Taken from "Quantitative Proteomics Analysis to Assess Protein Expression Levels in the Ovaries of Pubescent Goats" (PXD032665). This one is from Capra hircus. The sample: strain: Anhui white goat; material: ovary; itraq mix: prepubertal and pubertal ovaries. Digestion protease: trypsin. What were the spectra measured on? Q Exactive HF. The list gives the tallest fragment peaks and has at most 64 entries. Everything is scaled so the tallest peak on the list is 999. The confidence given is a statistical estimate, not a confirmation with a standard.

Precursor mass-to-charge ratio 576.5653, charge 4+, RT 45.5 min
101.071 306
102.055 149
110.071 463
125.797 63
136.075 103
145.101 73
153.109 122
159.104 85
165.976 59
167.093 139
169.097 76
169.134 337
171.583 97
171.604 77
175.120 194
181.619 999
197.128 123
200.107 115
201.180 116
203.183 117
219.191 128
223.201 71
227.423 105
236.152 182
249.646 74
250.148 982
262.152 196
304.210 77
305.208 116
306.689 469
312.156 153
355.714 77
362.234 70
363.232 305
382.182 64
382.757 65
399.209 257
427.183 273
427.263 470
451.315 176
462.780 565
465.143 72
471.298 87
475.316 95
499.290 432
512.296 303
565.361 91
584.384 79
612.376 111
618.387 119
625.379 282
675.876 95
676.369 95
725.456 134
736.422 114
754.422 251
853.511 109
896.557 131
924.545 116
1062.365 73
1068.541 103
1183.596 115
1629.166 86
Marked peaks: [(175.120, "y1 +R"), (262.152, "y2 +S"), (399.209, "y3 +H"), (200.107, "y3^2"), (512.296, "y4 +L"), (625.379, "y5 +I"), (754.422, "y6 +E"), (1068.541, "y9 +DAQ"), (499.290, "b1 +[iTRAQ8plex]-H[Carbamidomethyl]"), (250.148, "b1^2"), (612.376, "b2 +L"), (306.689, "b2^2"), (725.456, "b3 +L"), (363.232, "b3^2"), (853.511, "b4 +Q"), (427.263, "b4^2"), (924.545, "b5 +A"), (462.780, "b5^2"), (675.876, "b9^2"), (382.182, "y3-17"), (736.422, "y6-18"), (471.298, "a1"), (584.384, "a2"), (896.557, "a5"), (169.097, "internal AP"), (169.134, "internal PV-28"), (197.128, "internal PV"), (312.156, "internal PVD"), (427.183, "internal PVDD"), (101.071, "imm(Q)"), (102.055, "imm(E)"), (110.071, "imm(H)")]
Possible sequences:
1. [iTRAQ8plex]-H[Carbamidomethyl]LLQAPVDDAQEILHSR, probability 90%
Modified residues: an iTRAQ 8-plex tag on the N-terminus and carbamidomethylation on H1 | Theoretical neutral mass: 2302.2336 Da | Error: -0.7 ppm | Matched intensity: 67% | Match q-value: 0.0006